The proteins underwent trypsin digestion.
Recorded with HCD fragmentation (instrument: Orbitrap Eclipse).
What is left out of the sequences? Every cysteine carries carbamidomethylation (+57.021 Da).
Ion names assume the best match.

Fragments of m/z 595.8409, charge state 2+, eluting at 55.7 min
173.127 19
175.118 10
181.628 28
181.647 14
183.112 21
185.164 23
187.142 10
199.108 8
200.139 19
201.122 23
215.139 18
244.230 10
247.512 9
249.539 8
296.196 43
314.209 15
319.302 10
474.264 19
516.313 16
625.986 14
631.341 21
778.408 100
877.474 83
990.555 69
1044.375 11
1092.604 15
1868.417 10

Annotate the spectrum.
175.118 = y1 +R | 516.313 = y4 +ELV | 631.341 = y5 +D | 778.408 = y6 +F | 877.474 = y7 +V | 990.555 = y8 +L | 201.122 = b2 +VT | 314.209 = b3 +L | 183.112 = b2-18 | 296.196 = b3-18 | 173.127 = a2 | 187.142 = TL-28 internal | 215.139 = TL internal

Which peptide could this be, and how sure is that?
VTLVFDELVR
Confidence in the match: 0.99